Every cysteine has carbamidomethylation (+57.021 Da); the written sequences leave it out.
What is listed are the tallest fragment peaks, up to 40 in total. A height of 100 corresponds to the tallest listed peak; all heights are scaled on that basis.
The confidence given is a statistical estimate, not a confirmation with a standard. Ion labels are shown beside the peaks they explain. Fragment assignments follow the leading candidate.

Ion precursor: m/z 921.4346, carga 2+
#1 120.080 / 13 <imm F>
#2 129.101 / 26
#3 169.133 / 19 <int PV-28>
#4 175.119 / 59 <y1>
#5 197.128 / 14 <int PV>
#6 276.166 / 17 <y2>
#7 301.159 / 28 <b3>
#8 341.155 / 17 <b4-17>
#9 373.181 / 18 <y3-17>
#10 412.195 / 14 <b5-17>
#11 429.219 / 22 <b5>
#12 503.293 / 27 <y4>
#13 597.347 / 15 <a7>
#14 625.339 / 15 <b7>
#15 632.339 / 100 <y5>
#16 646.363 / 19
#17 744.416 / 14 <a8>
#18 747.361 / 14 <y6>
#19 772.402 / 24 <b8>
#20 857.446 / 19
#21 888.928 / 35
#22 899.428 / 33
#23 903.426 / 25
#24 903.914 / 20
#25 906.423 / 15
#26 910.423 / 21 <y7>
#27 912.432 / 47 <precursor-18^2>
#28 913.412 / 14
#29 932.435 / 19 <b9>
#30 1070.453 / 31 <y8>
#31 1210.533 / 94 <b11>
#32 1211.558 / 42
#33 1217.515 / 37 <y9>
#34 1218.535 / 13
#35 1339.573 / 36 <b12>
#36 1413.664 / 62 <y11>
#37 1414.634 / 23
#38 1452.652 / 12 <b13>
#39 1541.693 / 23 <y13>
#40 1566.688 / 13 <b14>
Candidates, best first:
- GSRGAPVFCYDEINTR	confident, 99%
Chemical formula: C78H120N24O26S
Monoisotopic mass: 1840.8526 Da
Intensity explained: 74%
Observed mass: 1840.855 Da

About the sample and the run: Sample details: run type: standard. Fragmentation type: HCD. Sample: chemically synthesised peptides.